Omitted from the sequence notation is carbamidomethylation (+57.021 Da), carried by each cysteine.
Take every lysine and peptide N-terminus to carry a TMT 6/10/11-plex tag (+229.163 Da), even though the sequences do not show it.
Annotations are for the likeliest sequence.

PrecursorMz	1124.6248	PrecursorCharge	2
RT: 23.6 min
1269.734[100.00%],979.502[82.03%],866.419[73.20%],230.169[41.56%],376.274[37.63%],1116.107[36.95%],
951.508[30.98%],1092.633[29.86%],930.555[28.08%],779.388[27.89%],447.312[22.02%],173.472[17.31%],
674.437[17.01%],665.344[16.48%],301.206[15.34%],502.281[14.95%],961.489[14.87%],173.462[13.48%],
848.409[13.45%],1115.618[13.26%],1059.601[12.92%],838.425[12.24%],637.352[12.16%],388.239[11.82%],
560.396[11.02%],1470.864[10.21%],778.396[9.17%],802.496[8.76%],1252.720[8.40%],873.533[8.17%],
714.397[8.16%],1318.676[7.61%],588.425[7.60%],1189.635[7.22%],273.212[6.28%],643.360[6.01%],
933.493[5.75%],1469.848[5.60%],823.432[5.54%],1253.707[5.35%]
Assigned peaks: y1 376.274 | y2 447.312 | y3 560.396 | y4 674.437 | y5 802.496 | y6 873.533 | y7 930.555 | y8 1059.601 | y10 1269.734 | y12 1469.848 | b1 301.206 | b2 388.239 | b3 502.281 | b4 665.344 | b5 779.388 | b6 866.419 | b7 979.502 | b9 1189.635 | b10 1318.676 | b6-H2O 848.409 | b7-H2O 961.489 | a1 273.212 | a4 637.352 | a6 838.425 | a7 951.508 | precursor-H2O++ 1115.618 | precursor-NH3++ 1116.107 | whole tag 230.169
Candidate peptides:
1) ASNYNSIPLEGAQNLAK	90%
Modifications: only the fixed ones
Formula: C93[13C]8H164N24[15N]2O31
Calculated monoisotopic mass: 2247.2265 Da
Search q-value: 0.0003
Source protein: phosphoserine transaminase (CTHT_0028130, G0S7H2)
Position in protein: 403-419

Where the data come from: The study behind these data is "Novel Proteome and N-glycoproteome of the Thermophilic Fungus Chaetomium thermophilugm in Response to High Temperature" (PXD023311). The biological source of the sample is Thermochaetoides thermophila. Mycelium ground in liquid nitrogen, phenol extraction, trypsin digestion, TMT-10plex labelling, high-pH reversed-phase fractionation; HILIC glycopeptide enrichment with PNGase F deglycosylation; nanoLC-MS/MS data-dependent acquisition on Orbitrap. Experimental condition: strain: CGMCC 3.17990; material: mycelium; medium: CCM medium; time: 3 days growth; temperature: 30, 50 and 55 °C mixed in one TMT set; fraction: 8. The peptides come from proteins digested with trypsin. Fragment spectra were generated by HCD and measured on Q Exactive Plus.